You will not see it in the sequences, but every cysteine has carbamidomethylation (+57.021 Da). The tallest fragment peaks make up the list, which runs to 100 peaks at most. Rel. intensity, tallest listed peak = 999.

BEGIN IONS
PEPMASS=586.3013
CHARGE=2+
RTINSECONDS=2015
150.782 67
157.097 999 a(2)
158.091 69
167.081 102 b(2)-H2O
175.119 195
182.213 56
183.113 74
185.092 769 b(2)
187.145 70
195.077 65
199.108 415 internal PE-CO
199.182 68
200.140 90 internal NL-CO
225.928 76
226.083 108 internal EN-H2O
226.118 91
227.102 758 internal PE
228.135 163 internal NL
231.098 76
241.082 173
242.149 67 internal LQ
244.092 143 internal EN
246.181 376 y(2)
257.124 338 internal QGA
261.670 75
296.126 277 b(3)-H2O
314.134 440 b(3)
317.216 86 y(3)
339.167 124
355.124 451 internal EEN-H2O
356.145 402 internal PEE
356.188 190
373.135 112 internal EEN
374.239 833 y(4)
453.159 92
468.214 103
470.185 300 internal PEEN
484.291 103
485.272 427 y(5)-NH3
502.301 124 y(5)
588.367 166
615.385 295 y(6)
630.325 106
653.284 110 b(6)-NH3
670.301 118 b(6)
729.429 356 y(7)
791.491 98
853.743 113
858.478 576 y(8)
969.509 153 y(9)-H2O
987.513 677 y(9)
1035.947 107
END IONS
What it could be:
- SPEENLQGAVK (prob. 0.99)
Chemical formula: C49H82N14O19
Calculated monoisotopic mass: 1170.5881 Da
Precursor error: -0.0 ppm
Share of listed intensity explained: 81%
Cleavages seen: 8 of 10
From protein: Basic immunoglobulin-like variable motif-containing protein (BIVM, Q86UB2)
Taxon: Homo sapiens
Measured neutral mass: 1170.588 Da
Stretches of unproven order: S1-P2, V10-K11

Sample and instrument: Sample species: Homo sapiens. The sample: strain: HEK-293; material: cells; method: Q Exactive shotgun LC-MS/MS. The enzyme used for digestion was trypsin. Acquired with HCD fragmentation.